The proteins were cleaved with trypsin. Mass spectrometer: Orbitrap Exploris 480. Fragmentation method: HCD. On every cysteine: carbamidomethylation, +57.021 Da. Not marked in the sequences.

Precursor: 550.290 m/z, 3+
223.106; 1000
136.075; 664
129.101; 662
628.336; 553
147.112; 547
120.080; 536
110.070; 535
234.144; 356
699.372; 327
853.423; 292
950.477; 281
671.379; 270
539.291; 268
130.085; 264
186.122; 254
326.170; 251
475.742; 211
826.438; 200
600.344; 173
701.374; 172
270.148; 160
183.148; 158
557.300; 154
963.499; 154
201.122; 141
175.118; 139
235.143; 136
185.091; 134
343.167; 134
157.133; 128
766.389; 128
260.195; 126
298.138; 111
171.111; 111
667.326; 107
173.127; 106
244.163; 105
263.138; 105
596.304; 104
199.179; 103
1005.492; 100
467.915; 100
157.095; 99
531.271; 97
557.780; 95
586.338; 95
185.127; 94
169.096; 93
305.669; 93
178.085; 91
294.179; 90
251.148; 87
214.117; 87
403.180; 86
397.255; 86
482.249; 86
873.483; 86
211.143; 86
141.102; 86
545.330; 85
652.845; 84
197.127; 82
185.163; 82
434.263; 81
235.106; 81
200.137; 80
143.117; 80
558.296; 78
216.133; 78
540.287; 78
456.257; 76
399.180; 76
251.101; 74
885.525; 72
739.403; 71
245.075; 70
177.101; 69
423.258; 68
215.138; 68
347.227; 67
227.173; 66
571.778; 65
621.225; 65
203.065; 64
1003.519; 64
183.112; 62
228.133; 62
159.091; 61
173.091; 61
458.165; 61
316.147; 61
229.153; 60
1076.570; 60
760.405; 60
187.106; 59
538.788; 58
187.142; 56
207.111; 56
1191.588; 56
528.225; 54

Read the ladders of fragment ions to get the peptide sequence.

The precursor's neutral mass is 1647.848 Da, given m/z 550.290 and charge 3+.

y series (read from the C-terminus; start 19.018, water plus a proton):
y1 147.112: +128.094 = K
y2 260.195: +113.083 = L/I
y3 423.258: +163.063 = Y
y5 667.326: +244.068 = a gap that fits D + E (order open)
y6 766.389: +99.063 = V
y7 853.423: +87.034 = S
y8 950.477: +97.054 = P
Step from the final y ion to the whole peptide (MH+): 698.38 = an unresolved gap

b series, N-terminal end first, starting from the mass of a proton (1.007):
b(n) 343.167: +342.160 = an unresolved gap
b(n) 456.257: +113.090 = L/I
b(n) 557.300: +101.043 = T
b(n) 628.336: +71.036 = A
b(n) 699.372: +71.036 = A

Reading, N- to C-terminus: <342.160>LTAAPSV<244.068>YLK (unresolved stretches are given as masses). Leu and Ile weigh the same, so both are written L.

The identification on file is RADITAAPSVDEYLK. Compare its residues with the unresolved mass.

- RAD: calculated 342.165, observed 342.160
- DE: calculated 244.070, observed 244.068
Whole peptide: calculated 1647.847 Da, measured 1647.848.

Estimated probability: 0.99
Fragment annotation:
  136.08 immonium Y
  129.10 y1-H2O
  628.34 b6
  147.11 y1
  699.37 b7
  853.42 y7
  950.48 y8
  671.38 a7
  539.29 b5-H2O
  130.09 y1-NH3
  475.74 y8^2+
  600.34 a6
  270.15 b5-H2O^2+
  557.30 b5
  343.17 b3
  766.39 y6
  260.20 y2
  667.33 y5
  305.67 b6-H2O^2+
  456.26 b4
  423.26 y3
  528.23 int PSVDE